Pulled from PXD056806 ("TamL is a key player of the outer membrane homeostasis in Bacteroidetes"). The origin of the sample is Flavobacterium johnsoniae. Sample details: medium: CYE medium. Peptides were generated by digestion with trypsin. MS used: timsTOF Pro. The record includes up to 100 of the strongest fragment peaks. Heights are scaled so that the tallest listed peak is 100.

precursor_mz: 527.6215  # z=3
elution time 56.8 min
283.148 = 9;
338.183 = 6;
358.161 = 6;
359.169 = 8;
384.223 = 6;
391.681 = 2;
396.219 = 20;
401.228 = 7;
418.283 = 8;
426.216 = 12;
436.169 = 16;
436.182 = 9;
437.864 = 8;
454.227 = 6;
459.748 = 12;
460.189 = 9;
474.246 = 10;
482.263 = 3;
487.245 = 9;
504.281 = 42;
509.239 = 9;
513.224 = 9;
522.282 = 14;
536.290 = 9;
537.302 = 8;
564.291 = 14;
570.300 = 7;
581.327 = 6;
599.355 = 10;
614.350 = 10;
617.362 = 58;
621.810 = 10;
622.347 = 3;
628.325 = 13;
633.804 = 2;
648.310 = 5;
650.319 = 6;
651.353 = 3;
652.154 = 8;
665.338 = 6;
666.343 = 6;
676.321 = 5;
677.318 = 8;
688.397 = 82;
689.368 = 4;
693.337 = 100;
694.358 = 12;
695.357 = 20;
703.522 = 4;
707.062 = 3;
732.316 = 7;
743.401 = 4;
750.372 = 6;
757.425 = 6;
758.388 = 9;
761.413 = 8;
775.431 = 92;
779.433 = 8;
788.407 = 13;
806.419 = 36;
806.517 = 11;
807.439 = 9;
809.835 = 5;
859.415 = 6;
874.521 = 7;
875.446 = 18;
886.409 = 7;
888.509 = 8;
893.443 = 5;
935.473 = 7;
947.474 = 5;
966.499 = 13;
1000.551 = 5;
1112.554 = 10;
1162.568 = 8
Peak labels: [(504.281, "y5"), (617.362, "y6"), (688.397, "y7"), (775.431, "y8"), (888.509, "y9"), (401.228, "b3"), (564.291, "b4"), (693.337, "b5"), (806.419, "b6"), (893.443, "b7"), (487.245, "y5-NH3"), (599.355, "y6-H2O"), (757.425, "y8-H2O"), (676.321, "b5-NH3"), (788.407, "b6-H2O"), (875.446, "b7-H2O"), (947.474, "b8-NH3"), (665.338, "a5"), (650.319, "internal PFYEL")]
Candidate: RPFYELSAINSGVK
P(correct): 99%
Modified residues: none; Calculated monoisotopic mass: 1579.8358 Da; Mass error: +4.3 ppm; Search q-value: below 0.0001; Protein's organism: Flavobacterium johnsoniae